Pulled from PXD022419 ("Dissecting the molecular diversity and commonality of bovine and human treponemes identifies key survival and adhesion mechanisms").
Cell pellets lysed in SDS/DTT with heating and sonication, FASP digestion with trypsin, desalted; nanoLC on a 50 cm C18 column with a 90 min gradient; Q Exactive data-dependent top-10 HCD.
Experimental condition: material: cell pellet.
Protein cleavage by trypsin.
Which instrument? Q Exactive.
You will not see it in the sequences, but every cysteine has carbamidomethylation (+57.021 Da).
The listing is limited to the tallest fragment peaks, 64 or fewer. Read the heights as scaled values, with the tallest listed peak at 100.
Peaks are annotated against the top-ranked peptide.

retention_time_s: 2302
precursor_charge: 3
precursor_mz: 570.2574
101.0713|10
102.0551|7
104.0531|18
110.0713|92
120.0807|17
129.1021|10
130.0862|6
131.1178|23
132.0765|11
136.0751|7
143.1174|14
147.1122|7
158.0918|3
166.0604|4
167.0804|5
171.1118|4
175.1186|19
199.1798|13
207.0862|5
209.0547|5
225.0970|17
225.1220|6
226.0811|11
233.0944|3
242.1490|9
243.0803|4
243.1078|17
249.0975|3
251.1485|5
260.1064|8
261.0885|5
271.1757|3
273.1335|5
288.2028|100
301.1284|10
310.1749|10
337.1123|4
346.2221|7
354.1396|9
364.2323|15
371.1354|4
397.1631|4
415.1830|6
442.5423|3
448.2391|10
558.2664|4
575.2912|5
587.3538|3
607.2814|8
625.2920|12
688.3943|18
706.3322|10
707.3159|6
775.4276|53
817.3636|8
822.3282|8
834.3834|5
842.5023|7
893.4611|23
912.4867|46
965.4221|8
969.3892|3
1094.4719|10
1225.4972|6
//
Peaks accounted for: Imm-H = 110.0713; Imm-M = 104.0531; y8 = 1094.4719; y5 = 706.3322; Imm-Q = 101.0713; y2 = 310.1749; y1-H2O = 129.1021; b2 = 242.1490; y7 = 965.4221; y6-NH3 = 817.3636; y1 = 147.1122; Imm-E = 102.0551; Imm-Y = 136.0751; b2-NH3 = 225.1220; y1-NH3 = 130.0862; y6 = 834.3834; y4 = 575.2912; MQH internal = 397.1631; y4-NH3 = 558.2664
Assignment: LQNQMEMQMQHYK - 99%
Modified residues: none
Intensity explained: 30%
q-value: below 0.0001
Precursor neutral mass: 1707.750 Da
Order not shown by the fragments: L1-Q2, N3-M5, Q10-H11
Another precursor seems to contribute: LIHSTLADIR [z=2] - y1 = 175.1186; y2 = 288.2028; b3 = 364.2323; y6 = 688.3943; y7 = 775.4276; y8 = 912.4867